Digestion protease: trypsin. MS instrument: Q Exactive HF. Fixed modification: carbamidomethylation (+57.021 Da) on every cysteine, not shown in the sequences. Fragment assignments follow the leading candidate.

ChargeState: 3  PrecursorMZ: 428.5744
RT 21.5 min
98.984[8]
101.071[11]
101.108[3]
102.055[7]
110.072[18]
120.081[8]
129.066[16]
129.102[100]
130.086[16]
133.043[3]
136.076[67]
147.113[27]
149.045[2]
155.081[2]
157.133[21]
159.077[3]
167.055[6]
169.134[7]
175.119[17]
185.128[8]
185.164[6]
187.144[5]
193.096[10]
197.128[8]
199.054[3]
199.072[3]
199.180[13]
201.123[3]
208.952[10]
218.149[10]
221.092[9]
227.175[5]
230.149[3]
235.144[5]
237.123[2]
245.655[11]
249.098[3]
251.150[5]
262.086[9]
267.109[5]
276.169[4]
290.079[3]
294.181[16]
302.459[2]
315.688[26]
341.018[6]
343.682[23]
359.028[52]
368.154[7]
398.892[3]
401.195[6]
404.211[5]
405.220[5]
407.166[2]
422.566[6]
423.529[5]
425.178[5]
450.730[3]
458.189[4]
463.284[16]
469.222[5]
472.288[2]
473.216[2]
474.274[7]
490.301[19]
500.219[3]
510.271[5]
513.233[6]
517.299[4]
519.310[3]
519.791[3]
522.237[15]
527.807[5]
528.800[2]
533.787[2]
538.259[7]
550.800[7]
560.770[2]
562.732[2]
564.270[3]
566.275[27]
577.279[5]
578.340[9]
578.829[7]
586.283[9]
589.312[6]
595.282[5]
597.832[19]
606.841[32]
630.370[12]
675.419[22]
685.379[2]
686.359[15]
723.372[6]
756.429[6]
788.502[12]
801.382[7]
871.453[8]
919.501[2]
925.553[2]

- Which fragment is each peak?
  129.102	y1-H2O
606.841	y11^2
147.113	y1
675.419	y6
597.832	y11-H2O^2
490.301	y4
110.072	imm H
463.284	y8^2
130.086	y1-NH3
294.181	y2
129.066	b2
788.502	y7
245.655	y4^2
101.071	a2
120.081	imm F
197.128	y3^2
102.055	imm E
368.154	int(TEH)
527.807	y9^2
425.178	int(GTEH)
276.169	y2-H2O
101.108	imm K
472.288	y4-H2O
925.553	y8

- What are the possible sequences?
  {"AGTEHLGKPVFK": "99%"}

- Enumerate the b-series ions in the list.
  b2.

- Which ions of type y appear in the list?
  y1, y2, y3, y4, y6, y7, y8, y9 and y11.

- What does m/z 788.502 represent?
  At m/z 788.502 the ion is y7, which denotes the last 7 residues (LGKPVFK), charge 1+.

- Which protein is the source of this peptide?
  Succinate--CoA ligase [ADP/GDP-forming] subunit alpha, mitochondrial (A0A7M7IVN7), residues 76 to 87.